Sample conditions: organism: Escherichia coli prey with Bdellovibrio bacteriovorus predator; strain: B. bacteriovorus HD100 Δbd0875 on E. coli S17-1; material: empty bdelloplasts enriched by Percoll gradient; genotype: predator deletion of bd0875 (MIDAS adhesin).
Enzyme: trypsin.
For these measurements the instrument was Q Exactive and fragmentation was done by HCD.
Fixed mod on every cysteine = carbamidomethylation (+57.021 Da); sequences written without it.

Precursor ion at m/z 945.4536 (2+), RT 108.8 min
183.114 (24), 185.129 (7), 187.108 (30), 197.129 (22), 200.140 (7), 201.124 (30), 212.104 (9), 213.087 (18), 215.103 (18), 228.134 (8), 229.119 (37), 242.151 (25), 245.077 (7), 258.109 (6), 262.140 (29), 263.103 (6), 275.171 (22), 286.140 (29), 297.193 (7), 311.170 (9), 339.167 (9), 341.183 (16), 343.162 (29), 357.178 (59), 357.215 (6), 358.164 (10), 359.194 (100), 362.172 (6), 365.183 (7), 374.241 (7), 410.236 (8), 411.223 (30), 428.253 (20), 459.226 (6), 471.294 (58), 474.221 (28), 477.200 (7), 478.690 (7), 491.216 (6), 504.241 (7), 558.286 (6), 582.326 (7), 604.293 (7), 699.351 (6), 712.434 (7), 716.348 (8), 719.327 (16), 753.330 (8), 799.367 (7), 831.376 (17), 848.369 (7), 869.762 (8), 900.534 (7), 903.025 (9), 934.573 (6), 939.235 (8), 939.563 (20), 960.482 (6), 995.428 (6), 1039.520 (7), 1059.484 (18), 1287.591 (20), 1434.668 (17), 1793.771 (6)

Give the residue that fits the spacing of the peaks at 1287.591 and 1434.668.
Gap: 147.077 | Match: phenylalanine (F) | Residue mass: 147.068

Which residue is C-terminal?
Lysine, i.e. K.

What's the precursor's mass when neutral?
Evaluating 2 × (m/z − 1.00728) gives 1888.893 Da.

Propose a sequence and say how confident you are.
AGIDVFDIEVDELDPDK (prob. 99%)

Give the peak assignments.
242.15 b3 | 262.14 y2 | 286.14 int. GID | 339.17 b4-H2O | 341.18 y3-H2O | 357.18 b4 | 358.16 int. DIE | 359.19 y3 | 362.17 int. DVF | 474.22 y4 | 477.20 int. DVFD | 716.35 y6 | 831.38 y7 | 1059.48 y9 | 1287.59 y11 | 1434.67 y12

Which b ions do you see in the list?
b3 and b4.

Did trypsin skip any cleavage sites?
There are none.

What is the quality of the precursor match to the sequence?
Expected m/z 945.4544; deviation -0.8 ppm.

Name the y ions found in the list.
y2, y3, y4, y6, y7, y9, y11 and y12.